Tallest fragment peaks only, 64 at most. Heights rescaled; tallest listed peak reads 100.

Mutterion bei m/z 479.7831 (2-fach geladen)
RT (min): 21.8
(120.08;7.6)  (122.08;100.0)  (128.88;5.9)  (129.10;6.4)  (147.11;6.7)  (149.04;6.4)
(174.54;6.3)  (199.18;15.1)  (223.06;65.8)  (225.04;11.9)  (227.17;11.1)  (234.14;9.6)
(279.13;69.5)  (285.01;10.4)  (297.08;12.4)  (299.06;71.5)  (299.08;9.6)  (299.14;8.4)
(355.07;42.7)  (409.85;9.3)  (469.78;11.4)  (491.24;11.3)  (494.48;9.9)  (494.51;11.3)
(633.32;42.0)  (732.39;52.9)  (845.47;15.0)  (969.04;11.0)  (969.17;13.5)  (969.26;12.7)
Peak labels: {"129.10": "y1-H2O", "147.11": "y1", "199.18": "a2", "227.17": "b2", "234.14": "y2", "633.32": "y6", "732.39": "y7", "845.47": "y8"}
Best candidate: ILVGNIDSK, probability 99%
Chemical formula: C42H75N11O14
Theoretical neutral mass: 957.5495 Da
Bond coverage: 5 of 8
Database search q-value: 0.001
Observed mass: 957.552 Da
Order taken from the database: G4-D7

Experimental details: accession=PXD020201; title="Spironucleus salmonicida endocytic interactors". The sample originates from Spironucleus salmonicida. The sample: extract: native anti-HA co-immunoprecipitation eluate. Peptides were produced with trypsin as the protease. The spectra were recorded on Orbitrap Fusion Lumos.